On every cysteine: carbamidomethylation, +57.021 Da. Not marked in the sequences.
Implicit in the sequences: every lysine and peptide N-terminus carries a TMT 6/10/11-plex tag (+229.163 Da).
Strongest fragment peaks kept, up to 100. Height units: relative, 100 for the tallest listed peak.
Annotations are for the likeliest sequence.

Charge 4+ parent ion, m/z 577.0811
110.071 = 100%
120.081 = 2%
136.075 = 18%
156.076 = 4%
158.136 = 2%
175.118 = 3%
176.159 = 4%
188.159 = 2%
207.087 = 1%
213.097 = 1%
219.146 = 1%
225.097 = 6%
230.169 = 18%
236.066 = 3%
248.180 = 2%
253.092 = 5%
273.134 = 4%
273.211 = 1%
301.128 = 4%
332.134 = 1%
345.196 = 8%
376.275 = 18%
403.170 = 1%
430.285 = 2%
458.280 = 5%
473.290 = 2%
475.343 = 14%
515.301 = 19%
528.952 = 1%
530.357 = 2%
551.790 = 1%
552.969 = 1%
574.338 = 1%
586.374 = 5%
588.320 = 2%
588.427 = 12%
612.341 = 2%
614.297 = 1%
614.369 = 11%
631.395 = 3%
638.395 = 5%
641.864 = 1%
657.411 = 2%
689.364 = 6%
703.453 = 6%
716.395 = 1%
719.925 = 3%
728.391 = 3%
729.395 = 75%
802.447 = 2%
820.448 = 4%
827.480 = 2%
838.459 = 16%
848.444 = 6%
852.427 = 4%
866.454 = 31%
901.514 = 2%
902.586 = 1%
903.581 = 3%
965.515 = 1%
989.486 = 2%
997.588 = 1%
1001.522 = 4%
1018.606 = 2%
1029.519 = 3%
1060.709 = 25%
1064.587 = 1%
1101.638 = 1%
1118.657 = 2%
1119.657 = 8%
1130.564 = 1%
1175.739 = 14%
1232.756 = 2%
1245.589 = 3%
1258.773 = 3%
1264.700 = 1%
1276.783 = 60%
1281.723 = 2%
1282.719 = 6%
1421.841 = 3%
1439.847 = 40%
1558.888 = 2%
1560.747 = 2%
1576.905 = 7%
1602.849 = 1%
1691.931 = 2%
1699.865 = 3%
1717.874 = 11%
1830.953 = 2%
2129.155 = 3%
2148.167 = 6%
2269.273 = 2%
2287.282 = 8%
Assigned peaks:
m/z 110.071: imm. H
m/z 136.075: imm. Y
m/z 225.097: DH-CO internal
m/z 230.169: intact tag
m/z 253.092: DH internal
m/z 273.134: HY-CO internal
m/z 301.128: HY internal
m/z 345.196: b1+
m/z 376.275: y1+
m/z 430.285: a2+
m/z 458.280: b2+
m/z 473.290: DK internal
m/z 475.343: y2+
m/z 515.301: b3+
m/z 574.338: TDK internal
m/z 586.374: a4+
m/z 588.320: DKD internal
m/z 588.427: y3+
m/z 614.297: b9-H2O++
m/z 614.369: b4+
m/z 689.364: TDKD internal
m/z 703.453: y4+
m/z 729.395: b5+
m/z 838.459: a6+
m/z 848.444: b6-H2O+
m/z 866.454: b6+
m/z 965.515: b13++
m/z 1001.522: a7+
m/z 1029.519: b7+
m/z 1060.709: y5+
m/z 1130.564: b8+
m/z 1175.739: y6+
m/z 1245.589: b9+
m/z 1258.773: y7-H2O+
m/z 1276.783: y7+
m/z 1421.841: y8-H2O+
m/z 1439.847: y8+
m/z 1558.888: y9-H2O+
m/z 1576.905: y9+
m/z 1602.849: b10+
m/z 1691.931: y10+
m/z 1699.865: b11-H2O+
m/z 1717.874: b11+
m/z 1830.953: b12+
Sequence: DLGVDHYTDKDIVK - 99%
Elemental formula: C95[13C]12H172N21[15N]3O31; Intensity explained: 83%; Residues the ladder does not order: none

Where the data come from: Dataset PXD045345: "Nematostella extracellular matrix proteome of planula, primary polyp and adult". The sample originates from Nematostella vectensis. The sample: material: decellularized mesoglea (extracellular matrix). Digestion protease: trypsin. The experiment used Q Exactive as its mass spectrometer.